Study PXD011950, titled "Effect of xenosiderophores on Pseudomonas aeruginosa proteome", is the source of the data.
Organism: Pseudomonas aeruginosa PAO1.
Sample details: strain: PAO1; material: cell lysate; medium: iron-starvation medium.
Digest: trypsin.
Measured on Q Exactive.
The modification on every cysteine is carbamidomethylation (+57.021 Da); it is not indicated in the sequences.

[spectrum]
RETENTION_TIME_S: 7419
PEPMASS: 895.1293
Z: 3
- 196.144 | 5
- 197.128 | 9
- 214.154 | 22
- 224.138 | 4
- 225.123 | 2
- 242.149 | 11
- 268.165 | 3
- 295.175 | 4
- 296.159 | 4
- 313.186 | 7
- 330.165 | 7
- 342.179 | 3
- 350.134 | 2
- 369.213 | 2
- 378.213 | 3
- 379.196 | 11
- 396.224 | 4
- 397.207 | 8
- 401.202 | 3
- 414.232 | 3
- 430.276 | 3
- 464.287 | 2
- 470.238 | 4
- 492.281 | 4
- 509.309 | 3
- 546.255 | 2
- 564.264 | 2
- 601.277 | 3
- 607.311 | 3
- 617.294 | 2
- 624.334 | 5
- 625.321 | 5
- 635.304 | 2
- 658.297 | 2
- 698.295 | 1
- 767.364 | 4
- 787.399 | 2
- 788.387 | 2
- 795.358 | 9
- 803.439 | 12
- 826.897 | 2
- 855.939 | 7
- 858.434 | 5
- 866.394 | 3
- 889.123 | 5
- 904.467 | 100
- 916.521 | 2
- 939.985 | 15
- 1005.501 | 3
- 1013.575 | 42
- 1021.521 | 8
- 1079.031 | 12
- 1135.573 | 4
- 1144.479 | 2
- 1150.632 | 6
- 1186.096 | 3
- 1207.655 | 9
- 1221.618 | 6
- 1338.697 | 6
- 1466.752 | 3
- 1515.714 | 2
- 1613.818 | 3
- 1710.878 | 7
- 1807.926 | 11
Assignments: 430.276 (y4); 803.439 (y7); 916.521 (y8); 1013.575 (y9); 1150.632 (y10); 1207.655 (y11); 1338.697 (y12); 1466.752 (y13); 1613.818 (y14); 1710.878 (y15); 855.939 (y15²⁺); 1807.926 (y16); 904.467 (y16²⁺); 939.985 (y17²⁺); 1021.521 (y18²⁺); 1079.031 (y19²⁺); 1135.573 (y20²⁺); 1186.096 (y21²⁺); 1221.618 (y22²⁺); 242.149 (b2); 313.186 (b3); 414.232 (b4); 224.138 (b2-H2O); 225.123 (b2-NH3); 295.175 (b3-H2O); 296.159 (b3-NH3); 396.224 (b4-H2O); 397.207 (b4-NH3); 509.309 (b5-H2O); 624.334 (b6-H2O); 625.321 (b6-NH3); 787.399 (b7-H2O); 788.387 (b7-NH3); 858.434 (b8-H2O); 1515.714 (b14-H2O); 826.897 (b15-H2O²⁺); 214.154 (a2); 889.123 (p-H2O³⁺); 330.165 (int(TLD)); 342.179 (int(PPF)); 350.134 (int(DYA)); 401.202 (int(ATLD)); 470.238 (int(PPFQ)); 601.277 (int(PPFQM)); 658.297 (int(PPFQMG))
Proposed peptides:
1) QIATLDYAPPFQMGHPLPFELAAR: 99%
Mods: none
Elemental formula: C125H187N31O33S
Calculated mass: 2682.3628 Da
Matched intensity: 84%
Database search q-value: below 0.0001
Protein: Probable pyridoxal-dependent aminotransferase (PA5313, Q9HTP1)
Protein positions: 74-97
Organism: Pseudomonas aeruginosa
Measured neutral mass: 2682.366 Da